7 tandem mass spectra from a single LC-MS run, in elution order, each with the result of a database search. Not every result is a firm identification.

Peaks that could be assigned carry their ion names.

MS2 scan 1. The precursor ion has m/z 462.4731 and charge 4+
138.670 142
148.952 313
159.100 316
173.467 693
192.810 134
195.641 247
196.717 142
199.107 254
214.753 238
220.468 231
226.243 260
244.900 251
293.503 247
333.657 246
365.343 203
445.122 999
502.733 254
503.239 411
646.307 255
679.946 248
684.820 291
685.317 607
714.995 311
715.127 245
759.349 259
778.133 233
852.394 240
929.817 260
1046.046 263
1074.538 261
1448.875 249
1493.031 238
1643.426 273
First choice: not identified

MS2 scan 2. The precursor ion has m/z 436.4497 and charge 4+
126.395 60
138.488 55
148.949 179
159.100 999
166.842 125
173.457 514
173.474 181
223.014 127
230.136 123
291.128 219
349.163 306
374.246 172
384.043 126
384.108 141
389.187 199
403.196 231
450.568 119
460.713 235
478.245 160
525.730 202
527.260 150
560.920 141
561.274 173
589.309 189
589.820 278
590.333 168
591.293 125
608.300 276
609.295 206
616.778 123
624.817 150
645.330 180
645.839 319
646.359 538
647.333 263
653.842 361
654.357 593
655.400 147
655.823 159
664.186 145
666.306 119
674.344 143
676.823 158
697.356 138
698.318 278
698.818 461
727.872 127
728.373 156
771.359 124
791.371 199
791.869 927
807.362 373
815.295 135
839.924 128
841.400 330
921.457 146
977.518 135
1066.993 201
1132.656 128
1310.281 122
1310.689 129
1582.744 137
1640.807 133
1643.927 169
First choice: none found

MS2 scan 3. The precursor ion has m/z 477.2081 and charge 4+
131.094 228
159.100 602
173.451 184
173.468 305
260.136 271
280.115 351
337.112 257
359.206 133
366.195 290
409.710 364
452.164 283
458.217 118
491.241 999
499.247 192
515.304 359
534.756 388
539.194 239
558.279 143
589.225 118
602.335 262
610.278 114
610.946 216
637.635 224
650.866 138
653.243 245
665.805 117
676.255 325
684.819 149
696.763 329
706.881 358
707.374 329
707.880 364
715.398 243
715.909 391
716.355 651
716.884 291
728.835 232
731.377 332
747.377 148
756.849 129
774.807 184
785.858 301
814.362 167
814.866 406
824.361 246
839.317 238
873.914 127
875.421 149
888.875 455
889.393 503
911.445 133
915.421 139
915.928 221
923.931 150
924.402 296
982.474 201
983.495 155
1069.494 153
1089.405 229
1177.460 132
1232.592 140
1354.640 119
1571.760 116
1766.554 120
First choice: not identified

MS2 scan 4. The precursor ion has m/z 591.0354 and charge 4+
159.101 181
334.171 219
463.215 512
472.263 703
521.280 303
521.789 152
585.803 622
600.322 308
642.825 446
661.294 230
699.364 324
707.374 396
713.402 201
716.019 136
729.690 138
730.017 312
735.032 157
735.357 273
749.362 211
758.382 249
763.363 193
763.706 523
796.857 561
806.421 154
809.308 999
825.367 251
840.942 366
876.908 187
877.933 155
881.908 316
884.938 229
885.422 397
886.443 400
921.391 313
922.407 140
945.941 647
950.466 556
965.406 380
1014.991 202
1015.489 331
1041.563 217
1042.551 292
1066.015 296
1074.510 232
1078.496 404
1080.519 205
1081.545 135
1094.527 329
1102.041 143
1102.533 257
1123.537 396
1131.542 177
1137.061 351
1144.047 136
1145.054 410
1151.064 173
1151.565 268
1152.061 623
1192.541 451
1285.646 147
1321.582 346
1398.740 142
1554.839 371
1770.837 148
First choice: unidentified

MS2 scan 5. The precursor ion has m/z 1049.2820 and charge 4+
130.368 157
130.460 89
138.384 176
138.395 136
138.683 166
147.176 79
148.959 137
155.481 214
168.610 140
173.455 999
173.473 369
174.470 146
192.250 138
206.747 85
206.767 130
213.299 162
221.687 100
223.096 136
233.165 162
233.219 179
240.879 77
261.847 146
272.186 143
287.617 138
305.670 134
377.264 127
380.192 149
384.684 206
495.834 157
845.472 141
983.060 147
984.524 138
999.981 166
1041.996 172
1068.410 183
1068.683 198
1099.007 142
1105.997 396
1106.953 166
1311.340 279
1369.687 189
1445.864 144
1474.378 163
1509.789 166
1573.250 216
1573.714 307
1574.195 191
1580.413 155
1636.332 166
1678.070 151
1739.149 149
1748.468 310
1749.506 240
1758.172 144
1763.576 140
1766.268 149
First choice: no confident match

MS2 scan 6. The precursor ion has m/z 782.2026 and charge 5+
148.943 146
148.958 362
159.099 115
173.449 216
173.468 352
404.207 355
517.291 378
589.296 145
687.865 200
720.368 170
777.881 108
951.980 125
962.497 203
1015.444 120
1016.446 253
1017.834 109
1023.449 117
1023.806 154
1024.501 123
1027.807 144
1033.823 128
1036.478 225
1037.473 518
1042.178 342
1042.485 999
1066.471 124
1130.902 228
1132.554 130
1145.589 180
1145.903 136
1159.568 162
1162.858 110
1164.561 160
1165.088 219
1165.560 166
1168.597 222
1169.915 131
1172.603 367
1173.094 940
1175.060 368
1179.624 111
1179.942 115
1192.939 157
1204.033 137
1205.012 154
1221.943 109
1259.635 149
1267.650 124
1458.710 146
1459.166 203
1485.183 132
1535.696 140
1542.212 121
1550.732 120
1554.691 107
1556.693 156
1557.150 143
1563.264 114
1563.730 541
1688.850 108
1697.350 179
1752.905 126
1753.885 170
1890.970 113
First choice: unassigned

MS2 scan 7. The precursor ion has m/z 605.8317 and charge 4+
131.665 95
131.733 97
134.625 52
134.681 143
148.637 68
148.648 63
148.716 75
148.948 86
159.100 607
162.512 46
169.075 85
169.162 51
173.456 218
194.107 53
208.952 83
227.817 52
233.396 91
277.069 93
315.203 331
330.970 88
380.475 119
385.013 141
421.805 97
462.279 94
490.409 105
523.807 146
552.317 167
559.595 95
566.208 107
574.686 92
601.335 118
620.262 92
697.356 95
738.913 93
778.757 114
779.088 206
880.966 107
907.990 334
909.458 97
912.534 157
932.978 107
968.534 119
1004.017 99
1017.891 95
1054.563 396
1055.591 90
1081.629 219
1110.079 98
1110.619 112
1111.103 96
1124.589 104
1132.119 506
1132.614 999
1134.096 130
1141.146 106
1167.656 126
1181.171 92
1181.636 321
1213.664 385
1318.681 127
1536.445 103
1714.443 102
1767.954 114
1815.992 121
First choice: none found

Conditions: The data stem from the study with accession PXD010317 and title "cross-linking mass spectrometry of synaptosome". Sample: Mus musculus. Experimental condition: run type: fraction series; strain: C57BL/6; material: hippocampus; extract: synaptosome fraction; treatment: DSSO cross-linking; fraction: SCX fraction 19. Protease used: trypsin. Measured on LTQ Orbitrap Elite (ETD).